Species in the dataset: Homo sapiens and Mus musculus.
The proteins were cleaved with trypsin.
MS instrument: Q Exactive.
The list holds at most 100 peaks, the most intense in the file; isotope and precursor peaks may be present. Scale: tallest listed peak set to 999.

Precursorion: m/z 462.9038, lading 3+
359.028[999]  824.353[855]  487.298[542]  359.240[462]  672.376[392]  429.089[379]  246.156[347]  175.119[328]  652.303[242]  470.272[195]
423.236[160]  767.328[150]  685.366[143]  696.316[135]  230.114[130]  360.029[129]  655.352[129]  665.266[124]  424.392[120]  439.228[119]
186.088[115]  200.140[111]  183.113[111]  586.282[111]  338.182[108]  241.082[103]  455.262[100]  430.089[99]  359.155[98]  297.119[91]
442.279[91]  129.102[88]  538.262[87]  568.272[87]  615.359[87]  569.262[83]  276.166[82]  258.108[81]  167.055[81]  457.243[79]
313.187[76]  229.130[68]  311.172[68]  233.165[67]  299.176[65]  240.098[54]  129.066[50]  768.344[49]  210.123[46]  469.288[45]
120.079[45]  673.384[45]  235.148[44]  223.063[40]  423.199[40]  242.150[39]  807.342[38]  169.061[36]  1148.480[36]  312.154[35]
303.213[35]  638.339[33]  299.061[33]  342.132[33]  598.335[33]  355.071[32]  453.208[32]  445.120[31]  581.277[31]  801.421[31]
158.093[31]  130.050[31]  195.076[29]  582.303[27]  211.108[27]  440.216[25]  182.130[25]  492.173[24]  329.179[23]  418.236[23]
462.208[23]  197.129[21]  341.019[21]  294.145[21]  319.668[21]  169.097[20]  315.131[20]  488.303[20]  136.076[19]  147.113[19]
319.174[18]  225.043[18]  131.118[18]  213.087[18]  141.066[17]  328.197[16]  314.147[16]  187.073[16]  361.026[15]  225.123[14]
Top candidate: QVTQEEGQQLAR, 99%
Modifications: none
Precursor error: -0.2 ppm
Matched intensity: 39%
Bond coverage: 9 of 11
From protein: Ras-related protein R-Ras2 (RRAS2, P62070)
Protein positions: 136-147
Species: Homo sapiens
Observed mass: 1385.690 Da
What each peak is:
158.093  y1-NH3
175.119  y1
200.140  a2
210.123  b2-H2O
211.108  b2-NH3
229.130  y2-NH3
246.156  y2
297.119  int. EGQ-H2O
311.172  b3-H2O
312.154  b3-NH3
313.187  int. QLA
314.147  int. GQQ
315.131  int. EGQ
329.179  b3
359.155  int. TQE
359.240  y3
439.228  b4-H2O
440.216  b4-NH3
457.243  b4
469.288  y4-H2O
470.272  y4-NH3
487.298  y4
488.303  y4 iso1
568.272  b5-H2O
569.262  b5-NH3
586.282  b5
598.335  y5-NH3
615.359  y5
655.352  y6-NH3
672.376  y6
673.384  y6 iso1
801.421  y7